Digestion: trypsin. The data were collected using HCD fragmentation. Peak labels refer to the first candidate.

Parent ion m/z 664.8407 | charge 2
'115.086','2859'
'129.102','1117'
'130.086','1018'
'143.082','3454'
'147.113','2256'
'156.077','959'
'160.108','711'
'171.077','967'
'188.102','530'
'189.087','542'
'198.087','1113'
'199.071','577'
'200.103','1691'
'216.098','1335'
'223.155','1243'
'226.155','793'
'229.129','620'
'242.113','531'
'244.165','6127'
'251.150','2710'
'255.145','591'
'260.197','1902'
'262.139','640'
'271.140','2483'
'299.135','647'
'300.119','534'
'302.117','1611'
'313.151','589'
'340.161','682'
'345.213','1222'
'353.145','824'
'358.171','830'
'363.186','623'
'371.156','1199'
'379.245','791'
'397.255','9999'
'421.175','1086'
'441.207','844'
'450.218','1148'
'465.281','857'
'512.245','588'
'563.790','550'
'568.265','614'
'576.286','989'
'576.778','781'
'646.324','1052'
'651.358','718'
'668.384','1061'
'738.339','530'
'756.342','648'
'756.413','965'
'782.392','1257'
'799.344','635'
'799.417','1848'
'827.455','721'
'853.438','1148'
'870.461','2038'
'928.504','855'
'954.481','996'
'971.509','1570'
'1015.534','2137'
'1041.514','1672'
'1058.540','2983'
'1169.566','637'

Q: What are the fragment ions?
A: y1 (147.113), y2 (260.197), y3 (397.255), y5 (668.384), y6 (799.417), y7 (870.461), y8 (971.509), y9 (1058.540), b2 (143.082), b3 (271.140), b4 (358.171), y1-H2O (129.102), y1-NH3 (130.086), y3-H2O (379.245), y5-NH3 (651.358), y6-NH3 (782.392), y7-NH3 (853.438), y8-NH3 (954.481), y9-NH3 (1041.514), y10-NH3 (1169.566), b4-H2O (340.161), b5-H2O (441.207), b6-H2O (512.245), a2 (115.086), internal ST-H2O (171.077), internal QS-CO (188.102), internal ST (189.087), internal QS-H2O (198.087), internal AQ (200.103), internal QS (216.098), internal HI-CO (223.155), internal HI (251.150)

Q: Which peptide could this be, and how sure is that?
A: AAQSTAMN(+0.98)RHIK
Est. probability: 90%
Runners-up: AAQSTAMNR(+0.98)HIK, probability 5%

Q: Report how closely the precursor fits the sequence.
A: m/z (calc) = 664.8406; error = +0.1 ppm.

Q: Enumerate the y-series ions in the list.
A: y1, y2, y3, y5, y6, y7, y8 and y9.

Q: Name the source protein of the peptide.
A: Vesicle-fusing ATPase (NSF, P46459), residues 447 to 458.